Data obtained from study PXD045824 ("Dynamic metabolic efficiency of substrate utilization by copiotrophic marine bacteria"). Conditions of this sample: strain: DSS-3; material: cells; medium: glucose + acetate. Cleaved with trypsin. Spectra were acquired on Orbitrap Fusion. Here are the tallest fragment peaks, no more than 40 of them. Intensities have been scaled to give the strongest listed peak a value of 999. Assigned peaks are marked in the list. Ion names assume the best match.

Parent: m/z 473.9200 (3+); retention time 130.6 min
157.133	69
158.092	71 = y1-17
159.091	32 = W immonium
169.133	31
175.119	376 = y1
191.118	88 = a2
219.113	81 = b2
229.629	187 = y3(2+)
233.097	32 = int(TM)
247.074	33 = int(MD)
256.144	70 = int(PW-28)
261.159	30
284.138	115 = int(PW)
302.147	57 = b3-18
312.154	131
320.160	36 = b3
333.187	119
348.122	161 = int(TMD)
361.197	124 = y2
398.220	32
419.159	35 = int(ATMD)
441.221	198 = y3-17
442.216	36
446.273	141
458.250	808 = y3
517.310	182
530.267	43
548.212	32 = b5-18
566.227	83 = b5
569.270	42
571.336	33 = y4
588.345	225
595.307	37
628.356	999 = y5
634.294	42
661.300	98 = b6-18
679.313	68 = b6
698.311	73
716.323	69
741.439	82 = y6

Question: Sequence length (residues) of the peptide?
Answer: Peptide length = 12 residues.

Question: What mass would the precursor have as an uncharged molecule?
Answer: It is 1418.738 Da, since (m/z − 1.00728) × 3 gives that value.

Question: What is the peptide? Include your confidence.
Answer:
1) FATMDLIGLPWR: 99%
Another precursor seems to contribute: QFPVDEIAALASR [z=3] - y3 (333.187) | y4 (446.273) | y5 (517.310) | y6 (588.345) | b6 (716.323)